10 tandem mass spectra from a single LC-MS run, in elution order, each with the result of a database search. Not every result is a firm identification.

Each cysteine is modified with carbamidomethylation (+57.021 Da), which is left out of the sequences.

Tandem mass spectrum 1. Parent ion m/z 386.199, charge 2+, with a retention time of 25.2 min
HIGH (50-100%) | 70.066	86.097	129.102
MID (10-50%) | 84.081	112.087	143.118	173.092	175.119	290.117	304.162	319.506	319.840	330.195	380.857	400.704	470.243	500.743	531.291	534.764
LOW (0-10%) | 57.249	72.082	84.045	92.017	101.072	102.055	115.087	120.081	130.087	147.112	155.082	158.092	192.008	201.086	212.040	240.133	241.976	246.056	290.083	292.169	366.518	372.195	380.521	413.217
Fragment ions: none
Leading candidate: no peptide assigned

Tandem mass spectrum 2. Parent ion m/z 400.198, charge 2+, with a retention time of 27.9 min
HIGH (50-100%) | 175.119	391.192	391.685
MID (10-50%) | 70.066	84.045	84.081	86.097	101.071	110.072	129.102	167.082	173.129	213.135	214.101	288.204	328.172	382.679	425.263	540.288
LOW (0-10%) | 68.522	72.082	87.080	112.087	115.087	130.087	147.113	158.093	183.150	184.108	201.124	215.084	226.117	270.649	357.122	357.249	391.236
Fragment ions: none
Leading candidate: unknown

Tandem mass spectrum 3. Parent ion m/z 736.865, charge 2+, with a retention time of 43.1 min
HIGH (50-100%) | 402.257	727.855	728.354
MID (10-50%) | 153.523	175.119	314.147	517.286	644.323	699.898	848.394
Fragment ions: 175.12 -> y1 +R | 402.26 -> y3 +AR | 517.29 -> y4 +D | 644.32 -> y12 2+ | 314.15 -> b3 +NAQ | 727.86 -> parent-H2O 2+ | 728.35 -> parent-NH3 2+
Leading candidate: NAQSAAQVADDARR - 0.90
Calculated monoisotopic mass: 1471.7128 Da; Share of listed intensity explained: 91%

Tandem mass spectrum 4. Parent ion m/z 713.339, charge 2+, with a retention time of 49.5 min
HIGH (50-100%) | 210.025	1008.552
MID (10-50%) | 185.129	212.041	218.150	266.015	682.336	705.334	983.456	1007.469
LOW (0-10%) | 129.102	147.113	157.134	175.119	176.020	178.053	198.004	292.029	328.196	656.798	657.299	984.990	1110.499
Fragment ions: 147.11 -> y1 +K | 218.15 -> y2 +A | 1110.50 -> y9 | 656.80 -> y11 2+ +AM | 185.13 -> b2 +IA | 129.10 -> y1-H2O | 328.20 -> y3-H2O | 157.13 -> a2 | 657.30 -> y11 2+ iso1
Leading candidate: IAMNDKEYDQAK - 0.90
Calculated monoisotopic mass: 1424.6606 Da; Share of listed intensity explained: 18%

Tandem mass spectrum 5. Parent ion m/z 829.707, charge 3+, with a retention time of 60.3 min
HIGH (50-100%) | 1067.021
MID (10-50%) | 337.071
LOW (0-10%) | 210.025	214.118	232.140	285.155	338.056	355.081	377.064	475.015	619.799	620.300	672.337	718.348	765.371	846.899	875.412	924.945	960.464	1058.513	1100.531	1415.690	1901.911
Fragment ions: none
Leading candidate: unassigned

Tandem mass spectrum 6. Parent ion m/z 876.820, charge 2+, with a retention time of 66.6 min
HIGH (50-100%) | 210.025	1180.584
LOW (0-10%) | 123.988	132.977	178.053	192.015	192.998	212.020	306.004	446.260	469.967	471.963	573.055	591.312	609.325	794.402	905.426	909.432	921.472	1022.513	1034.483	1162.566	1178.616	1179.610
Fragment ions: none
Leading candidate: no peptide assigned

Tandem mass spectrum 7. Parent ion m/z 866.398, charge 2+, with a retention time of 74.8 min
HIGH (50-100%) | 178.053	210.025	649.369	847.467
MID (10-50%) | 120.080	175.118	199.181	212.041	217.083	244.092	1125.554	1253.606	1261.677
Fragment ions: 649.37 -> y6 | 847.47 -> y8 +PT | 1125.55 -> y10 +DY | 1253.61 -> y12 +GA | 217.08 -> b2 +TD | 244.09 -> int DGA | 120.08 -> imm F
Leading candidate: TDFDGADYPTPYKGGK - 0.90
Calculated monoisotopic mass: 1730.7788 Da; Share of listed intensity explained: 52%

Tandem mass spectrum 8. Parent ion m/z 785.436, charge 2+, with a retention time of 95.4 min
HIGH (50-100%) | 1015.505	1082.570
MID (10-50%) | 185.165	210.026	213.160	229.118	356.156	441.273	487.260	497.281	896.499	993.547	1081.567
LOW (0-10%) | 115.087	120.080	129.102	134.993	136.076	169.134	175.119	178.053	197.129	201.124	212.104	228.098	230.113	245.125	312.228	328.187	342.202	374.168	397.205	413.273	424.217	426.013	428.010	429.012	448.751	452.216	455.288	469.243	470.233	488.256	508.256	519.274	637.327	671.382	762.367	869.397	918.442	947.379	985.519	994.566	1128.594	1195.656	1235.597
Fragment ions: none
Leading candidate: not identified

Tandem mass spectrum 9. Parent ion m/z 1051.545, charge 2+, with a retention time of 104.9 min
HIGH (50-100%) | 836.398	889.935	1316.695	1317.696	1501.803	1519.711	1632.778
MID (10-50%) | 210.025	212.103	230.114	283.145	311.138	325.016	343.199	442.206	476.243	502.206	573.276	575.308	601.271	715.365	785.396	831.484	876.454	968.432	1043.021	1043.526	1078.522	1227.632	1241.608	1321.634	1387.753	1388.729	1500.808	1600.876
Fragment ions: none
Leading candidate: no peptide assigned

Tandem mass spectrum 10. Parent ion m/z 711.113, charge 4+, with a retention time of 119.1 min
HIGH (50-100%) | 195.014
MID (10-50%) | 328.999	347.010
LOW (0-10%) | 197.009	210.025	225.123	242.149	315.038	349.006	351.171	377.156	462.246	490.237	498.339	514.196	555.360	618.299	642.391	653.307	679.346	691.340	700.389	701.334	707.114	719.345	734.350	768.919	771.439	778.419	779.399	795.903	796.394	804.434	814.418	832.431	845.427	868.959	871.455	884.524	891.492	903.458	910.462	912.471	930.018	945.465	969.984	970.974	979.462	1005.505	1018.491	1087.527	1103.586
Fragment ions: 498.34 -> y4 | 555.36 -> y5 +G | 642.39 -> y6 +S | 771.44 -> y7 +E | 884.52 -> y8 +L | 700.39 -> y12 2+ | 768.92 -> y13 2+ +H | 804.43 -> y14 2+ +A | 868.96 -> y15 2+ +E | 912.47 -> y16 2+ +S | 969.98 -> y17 2+ +D | 1005.51 -> y18 2+ +A | 377.16 -> b3 +(-17.03)-QQH | 490.24 -> b4 +L | 618.30 -> b5 +Q | 719.35 -> b6 +T | 832.43 -> b7 +L | 903.46 -> b8 +A | 1018.49 -> b9 +D | 653.31 -> b12 2+ +SEA | 979.46 -> b17 2+ | 701.33 -> b6-H2O | 351.17 -> b6-H2O 2+ | 814.42 -> b7-H2O | 1087.53 -> b10-H2O | 462.25 -> a4
Leading candidate: (-17.03)-QQHLQTLADSEAHRPFDLESGPLLR - 0.99
Calculated monoisotopic mass: 2840.4206 Da; Share of listed intensity explained: 27%

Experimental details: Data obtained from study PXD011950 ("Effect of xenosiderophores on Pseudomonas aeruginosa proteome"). Species sampled: Pseudomonas aeruginosa PAO1. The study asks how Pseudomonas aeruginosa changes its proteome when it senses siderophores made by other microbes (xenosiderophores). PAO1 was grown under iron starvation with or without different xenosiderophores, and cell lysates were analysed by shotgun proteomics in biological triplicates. Protease used: trypsin. Spectra from Q Exactive.